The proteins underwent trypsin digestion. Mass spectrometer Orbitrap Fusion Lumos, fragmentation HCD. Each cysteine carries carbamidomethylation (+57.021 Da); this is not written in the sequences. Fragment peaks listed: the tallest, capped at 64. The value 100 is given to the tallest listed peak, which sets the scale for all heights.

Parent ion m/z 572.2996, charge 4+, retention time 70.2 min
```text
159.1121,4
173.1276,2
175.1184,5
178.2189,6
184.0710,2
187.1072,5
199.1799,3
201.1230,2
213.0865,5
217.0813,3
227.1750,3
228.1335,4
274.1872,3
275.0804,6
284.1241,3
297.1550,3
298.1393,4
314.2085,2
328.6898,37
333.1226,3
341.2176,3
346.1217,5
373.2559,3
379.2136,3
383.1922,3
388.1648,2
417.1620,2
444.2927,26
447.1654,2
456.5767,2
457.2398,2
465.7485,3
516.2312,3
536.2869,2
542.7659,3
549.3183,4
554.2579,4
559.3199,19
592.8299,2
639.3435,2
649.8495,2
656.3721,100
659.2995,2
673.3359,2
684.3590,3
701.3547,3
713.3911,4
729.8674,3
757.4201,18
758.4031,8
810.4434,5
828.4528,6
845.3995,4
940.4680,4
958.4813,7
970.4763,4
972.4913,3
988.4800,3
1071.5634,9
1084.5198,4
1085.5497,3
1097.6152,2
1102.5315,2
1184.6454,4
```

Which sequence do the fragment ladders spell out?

Precursor (4+) at m/z 572.2996: neutral mass 2285.169 Da.

y series, reading in from the C-terminus, initial value water plus a proton (19.018):
y1 175.1184: +156.1006 = R
y2 274.1872: +99.0688 = V
y3 373.2559: +99.0687 = V
y4 444.2927: +71.0368 = A
y5 559.3199: +115.0272 = D
y6 656.3721: +97.0522 = P
y7 757.4201: +101.0480 = T
y8 828.4528: +71.0327 = A
y9 988.4800: +160.0272 = C(+57.02)
y10 1102.5315: +114.0515 = N
Delta (MH+ - last y): 1183.65 = residues not identified by this step

From the N-terminus, the b series, with one proton (1.007) as its origin:
b2 187.1072: +186.0999 = a gap (could be S + V, in either order)
b? 516.2312: +329.1240 = residues not identified by this step
b? 845.3995: +329.1683 = residues not identified by this step
b? 958.4813: +113.0818 = L/I
b? 1071.5634: +113.0821 = L/I
b? 1184.6454: +113.0820 = L/I

Combined: {186.0999}{329.1240}{329.1683}LLLNCATPDAVVR. These steps give only the mass of each gap. I and L are not distinguished.

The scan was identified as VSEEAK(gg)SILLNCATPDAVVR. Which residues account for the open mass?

186.0999: VS, 186.100 by calculation
329.1240: EEA, 329.122 by calculation
329.1683: K(gg)S, 329.170 by calculation
Its calculated mass is 2285.169 Da, and the precursor gives 2285.169.

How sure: 0.99
Fragment ions: y1 175.1184, y2 274.1872, y3 373.2559, y4 444.2927, y5 559.3199, y6 656.3721, y6(2+) 328.6898, y7 757.4201, y7(2+) 379.2136, y8 828.4528, y9 988.4800, y10 1102.5315, b2 187.1072, b5 516.2312, b7 845.3995, b8 958.4813, b9 1071.5634, b9(2+) 536.2869, b10 1184.6454, b10(2+) 592.8299, b11(2+) 649.8495, b12(2+) 729.8674, y6-NH3 639.3435, y8-H2O 810.4434, y9-H2O 970.4763, y10-H2O 1084.5198, y10-H2O(2+) 542.7659, y19-NH3(2+) 1085.5497, b3-H2O 298.1393, b8-H2O 940.4680, a2 159.1121, internal SI-CO 173.1276, internal IL-CO 199.1799, internal SI 201.1230, internal PD 213.0865, internal SE 217.0813, internal IL 227.1750, internal LN 228.1335, internal NC 275.0804, internal PDA 284.1241, internal SIL 314.2085, internal CAT 333.1226, internal LLN 341.2176, internal SEE 346.1217, internal PDAV 383.1922, internal LNC 388.1648, internal SEEA 417.1620, internal NCAT 447.1654